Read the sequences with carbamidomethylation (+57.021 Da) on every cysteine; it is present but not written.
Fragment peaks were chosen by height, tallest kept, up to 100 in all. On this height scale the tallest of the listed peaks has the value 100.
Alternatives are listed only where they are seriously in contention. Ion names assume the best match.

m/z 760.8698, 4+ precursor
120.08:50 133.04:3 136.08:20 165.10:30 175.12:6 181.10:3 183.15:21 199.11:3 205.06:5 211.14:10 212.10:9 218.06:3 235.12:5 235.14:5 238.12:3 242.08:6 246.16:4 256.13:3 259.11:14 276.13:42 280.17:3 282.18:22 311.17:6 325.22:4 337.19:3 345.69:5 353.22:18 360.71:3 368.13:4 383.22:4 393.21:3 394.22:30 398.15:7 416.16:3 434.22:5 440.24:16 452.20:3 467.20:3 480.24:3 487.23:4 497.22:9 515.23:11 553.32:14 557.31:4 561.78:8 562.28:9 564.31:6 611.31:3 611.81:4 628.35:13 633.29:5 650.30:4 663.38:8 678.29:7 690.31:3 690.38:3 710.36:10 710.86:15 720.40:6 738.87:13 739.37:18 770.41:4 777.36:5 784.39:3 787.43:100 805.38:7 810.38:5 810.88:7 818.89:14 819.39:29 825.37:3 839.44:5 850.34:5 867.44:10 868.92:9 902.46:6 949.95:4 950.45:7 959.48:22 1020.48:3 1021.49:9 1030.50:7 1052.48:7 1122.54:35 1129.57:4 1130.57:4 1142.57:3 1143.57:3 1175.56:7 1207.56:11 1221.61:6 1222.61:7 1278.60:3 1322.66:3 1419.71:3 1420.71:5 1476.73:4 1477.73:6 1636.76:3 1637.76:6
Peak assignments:
120.08 imm. F
133.04 imm. C(cam)
136.08 imm. Y
175.12 y1
181.10 int. PT-H2O
183.15 int. PI-CO
199.11 int. PT
205.06 int. GM[+15.9949]
211.14 int. PI
212.10 int. PN
218.06 int. CG
235.12 int. PH
238.12 int. GPT-H2O
246.16 y2
256.13 int. GPT
259.11 b2-NH3
276.13 b2
282.18 int. PIA
311.17 int. PNV
345.69 y6++
353.22 int. PIAA
368.13 int. GM[+15.9949]Y
383.22 y3
394.22 y7++
416.16 int. CGPT
440.24 y4
467.20 int. VGM[+15.9949]Y
480.24 y9++
515.23 int. PNVGM[+15.9949]
553.32 y5
557.31 b5
561.78 y10++
562.28 y10++ isotope
564.31 int. PIAAPN
611.31 y11++
611.81 y11++ isotope
628.35 b6
633.29 int. PTVYGD
678.29 int. PNVGM[+15.9949]Y
690.38 y6
710.36 y13++
710.86 y13++ isotope
738.87 y14++
739.37 y14++ isotope
770.41 y7-NH3
787.43 y7
810.38 y15-NH3++
810.88 y15-NH3++ isotope
818.89 y15++
839.44 b8
902.46 y8
949.95 y17++
950.45 y17++ isotope
959.48 y9
1122.54 y10
1142.57 b11
1143.57 b11 isotope
1221.61 y11
1222.61 y11 isotope
1322.66 y12
1419.71 y13
1420.71 y13 isotope
1476.73 y14
1477.73 y14 isotope
1636.76 y15
1637.76 y15 isotope
Matches:
1. FQPIAAPNVGM[+15.9949]YVCGPTVYGDPHLGHAR (99%)
Molecular formula: C136H202N38O38S2
Calculated monoisotopic mass: 3039.4484 Da
Share of listed intensity explained: 76%
Bonds covered: 20 of 27
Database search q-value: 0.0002
From protein: Cysteine--tRNA ligase (cysS, A0A2D3LIE1)
Protein's organism: Prevotella intermedia
Neutral mass: 3039.450 Da
Stretches of unproven order: F1-Q2, P3-A5, P7-N8, V9-M11, Y12-V13

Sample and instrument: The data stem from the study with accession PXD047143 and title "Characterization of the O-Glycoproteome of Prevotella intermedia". The sample comes from Prevotella intermedia ATCC 25611 = DSM 20706. Conditions of this sample: strain: ATCC 25611. Proteins were digested with trypsin. Fragmentation by HCD; spectra measured on Orbitrap Fusion Lumos.